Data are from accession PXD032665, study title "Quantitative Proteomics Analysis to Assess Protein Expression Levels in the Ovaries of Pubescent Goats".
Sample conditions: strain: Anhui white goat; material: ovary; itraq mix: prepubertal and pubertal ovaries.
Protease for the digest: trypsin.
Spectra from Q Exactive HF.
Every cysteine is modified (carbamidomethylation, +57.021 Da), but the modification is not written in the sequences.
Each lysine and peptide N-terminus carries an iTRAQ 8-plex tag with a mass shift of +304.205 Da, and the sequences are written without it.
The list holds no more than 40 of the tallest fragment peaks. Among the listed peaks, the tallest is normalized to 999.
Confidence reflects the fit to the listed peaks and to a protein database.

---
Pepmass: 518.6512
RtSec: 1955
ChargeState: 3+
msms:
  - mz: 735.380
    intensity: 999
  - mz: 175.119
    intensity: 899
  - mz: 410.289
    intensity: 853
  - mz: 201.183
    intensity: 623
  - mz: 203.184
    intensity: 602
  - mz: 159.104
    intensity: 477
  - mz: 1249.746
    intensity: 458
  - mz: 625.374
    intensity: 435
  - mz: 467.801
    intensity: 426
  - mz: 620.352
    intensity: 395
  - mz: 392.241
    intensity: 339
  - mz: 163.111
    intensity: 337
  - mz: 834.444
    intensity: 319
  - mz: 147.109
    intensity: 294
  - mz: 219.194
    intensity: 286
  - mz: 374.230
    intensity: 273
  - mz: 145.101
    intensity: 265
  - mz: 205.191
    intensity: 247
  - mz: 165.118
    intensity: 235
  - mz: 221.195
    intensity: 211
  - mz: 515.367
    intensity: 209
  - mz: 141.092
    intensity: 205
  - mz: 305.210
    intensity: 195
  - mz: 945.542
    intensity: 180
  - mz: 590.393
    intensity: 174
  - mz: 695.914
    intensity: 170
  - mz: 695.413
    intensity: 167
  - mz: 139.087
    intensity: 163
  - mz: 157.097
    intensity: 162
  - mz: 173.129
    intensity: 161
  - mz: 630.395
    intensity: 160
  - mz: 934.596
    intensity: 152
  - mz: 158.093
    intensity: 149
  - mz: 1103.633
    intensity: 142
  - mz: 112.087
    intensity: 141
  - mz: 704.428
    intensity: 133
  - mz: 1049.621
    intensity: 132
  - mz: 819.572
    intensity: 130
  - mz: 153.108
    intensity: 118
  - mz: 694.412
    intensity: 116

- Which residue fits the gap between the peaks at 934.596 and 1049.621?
  The spacing comes out at 115.025. That corresponds to aspartate (D), residue mass 115.027.

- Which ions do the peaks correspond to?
  112.087 imm R-NH3
158.093 y1-NH3+
175.119 y1+
305.210 tag ion
392.241 b1+
410.289 y4++
467.801 y5++
590.393 y2-NH3+
620.352 b3+
735.380 b4+
819.572 y4+
834.444 b5+
934.596 y5+
1049.621 y6+

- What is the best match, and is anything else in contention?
  SLDDVIKR
ID confidence: very high
Close rivals: none close

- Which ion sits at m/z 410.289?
  At m/z 410.289: y4++, corresponding to the last 4 residues (VIKR), charge 2+.

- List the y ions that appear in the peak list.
  y1, y4, y5 and y6.